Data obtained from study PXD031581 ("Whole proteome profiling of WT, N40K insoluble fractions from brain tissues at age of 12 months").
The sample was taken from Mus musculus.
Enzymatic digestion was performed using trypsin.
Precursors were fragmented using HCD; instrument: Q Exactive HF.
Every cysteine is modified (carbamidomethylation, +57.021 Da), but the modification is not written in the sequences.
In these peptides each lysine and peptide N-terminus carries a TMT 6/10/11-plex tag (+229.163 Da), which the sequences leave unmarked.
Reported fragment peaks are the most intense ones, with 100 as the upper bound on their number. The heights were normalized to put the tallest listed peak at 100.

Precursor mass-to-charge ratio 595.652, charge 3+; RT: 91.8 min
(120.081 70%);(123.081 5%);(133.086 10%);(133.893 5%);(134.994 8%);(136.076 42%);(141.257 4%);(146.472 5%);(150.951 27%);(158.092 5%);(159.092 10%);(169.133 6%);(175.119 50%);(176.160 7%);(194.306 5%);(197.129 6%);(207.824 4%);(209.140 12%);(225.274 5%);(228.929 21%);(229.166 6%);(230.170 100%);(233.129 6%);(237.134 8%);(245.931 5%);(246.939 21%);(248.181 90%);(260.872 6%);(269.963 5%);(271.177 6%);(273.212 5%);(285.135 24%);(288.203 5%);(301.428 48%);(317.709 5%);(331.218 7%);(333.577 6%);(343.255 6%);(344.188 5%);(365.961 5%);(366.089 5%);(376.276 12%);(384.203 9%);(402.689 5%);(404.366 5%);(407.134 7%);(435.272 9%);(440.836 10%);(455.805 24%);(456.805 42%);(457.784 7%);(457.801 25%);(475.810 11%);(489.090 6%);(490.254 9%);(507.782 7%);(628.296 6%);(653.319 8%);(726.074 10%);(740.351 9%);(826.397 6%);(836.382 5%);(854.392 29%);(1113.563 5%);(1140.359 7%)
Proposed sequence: EMYSNIFHVFIR, 99%
PTMs: only the fixed ones; Chemical formula: C81[13C]4H126N19[15N]O20S; Monoisotopic mass: 1783.9283 Da; Intensity explained: 39%; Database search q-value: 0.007; Protein match: Mitochondrial coenzyme A transporter SLC25A42 (Slc25a42, Q8R0Y8); Protein positions: 165-176; Protein's organism: Mus musculus; Order not fixed by the main ion series: E1-M2, I6-V9
Peak assignments: 120.081: Imm-F, 136.076: Imm-Y, 158.092: y1-NH3+, 175.119: y1+, 230.170: tag ion, 271.177: y2-NH3+, 288.203: y2+, 331.218: a1+, 384.203: FHV internal, 435.272: y3+, 490.254: b2+, 653.319: b3+, 740.351: b4+, 826.397: a5+, 836.382: b5-H2O+, 854.392: b5+